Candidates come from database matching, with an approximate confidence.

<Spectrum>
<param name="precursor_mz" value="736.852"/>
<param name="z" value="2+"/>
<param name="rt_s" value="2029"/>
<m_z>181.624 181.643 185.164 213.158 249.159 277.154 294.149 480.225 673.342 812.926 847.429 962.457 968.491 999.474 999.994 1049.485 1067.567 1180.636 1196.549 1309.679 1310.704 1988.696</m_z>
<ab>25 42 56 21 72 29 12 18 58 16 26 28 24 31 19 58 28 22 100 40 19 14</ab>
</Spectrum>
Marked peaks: 249.159 (a2+) | 277.154 (b2+) | 847.429 (y7+) | 962.457 (y8+) | 1049.485 (y9+) | 1196.549 (y10+)
Rank 1: YIFSDSQTEINR (high)
Mods: none
Chemical formula: C64H97N17O23
Organism: Saccharomyces cerevisiae
Measured neutral mass: 1471.689 Da
Order taken from the database: Y1-I2, S6-R12

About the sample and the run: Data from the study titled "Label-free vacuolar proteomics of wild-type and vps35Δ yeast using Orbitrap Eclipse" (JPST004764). This one is from Saccharomyces cerevisiae. Sample conditions: strain: BY4741; material: isolated vacuoles; genotype: wild type; time: stationary phase. The protease here was trypsin. The measurements used Orbitrap Eclipse as the mass spectrometer and HCD for fragmentation.